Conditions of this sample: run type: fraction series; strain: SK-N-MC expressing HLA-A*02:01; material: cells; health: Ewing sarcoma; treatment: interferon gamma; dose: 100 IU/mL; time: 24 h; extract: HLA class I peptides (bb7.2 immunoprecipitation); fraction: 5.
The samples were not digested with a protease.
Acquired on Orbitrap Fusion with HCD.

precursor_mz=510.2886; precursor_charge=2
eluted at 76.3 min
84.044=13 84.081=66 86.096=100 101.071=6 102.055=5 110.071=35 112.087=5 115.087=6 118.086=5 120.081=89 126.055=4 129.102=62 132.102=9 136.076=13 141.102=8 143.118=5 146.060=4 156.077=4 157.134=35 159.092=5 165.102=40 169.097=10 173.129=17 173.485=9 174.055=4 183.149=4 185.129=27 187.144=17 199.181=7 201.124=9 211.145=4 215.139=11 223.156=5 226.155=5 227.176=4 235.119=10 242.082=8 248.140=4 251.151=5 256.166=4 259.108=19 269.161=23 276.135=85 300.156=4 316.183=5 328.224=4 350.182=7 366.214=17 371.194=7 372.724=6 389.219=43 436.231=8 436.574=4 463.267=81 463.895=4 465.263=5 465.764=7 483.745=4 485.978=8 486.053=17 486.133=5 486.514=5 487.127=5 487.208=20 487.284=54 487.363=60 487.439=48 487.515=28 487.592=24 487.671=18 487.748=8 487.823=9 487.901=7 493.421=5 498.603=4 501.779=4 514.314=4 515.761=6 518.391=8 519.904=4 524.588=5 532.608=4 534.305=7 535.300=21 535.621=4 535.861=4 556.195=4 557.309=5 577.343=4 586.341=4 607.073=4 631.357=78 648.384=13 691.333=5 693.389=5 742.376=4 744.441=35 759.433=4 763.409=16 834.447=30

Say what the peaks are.
132.102: y1
269.161: y2
366.214: y3
463.267: y4
534.305: y5
631.357: y6
316.183: y6^2
744.441: y7
372.724: y7^2
276.135: b2
389.219: b3
557.309: b5
251.151: y2-H2O
259.108: b2-NH3
436.231: b8-NH3^2
248.140: a2
501.779: p-NH3^2
141.102: internal-PA-CO
169.097: internal-PA
183.149: internal-LP-CO
211.145: internal-LP
235.119: internal-PH
84.044: imm Q-NH3
86.096: imm L/I
101.071: imm Q
110.071: imm H
120.081: imm F

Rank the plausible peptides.
FQLPAPPHI, probability 99%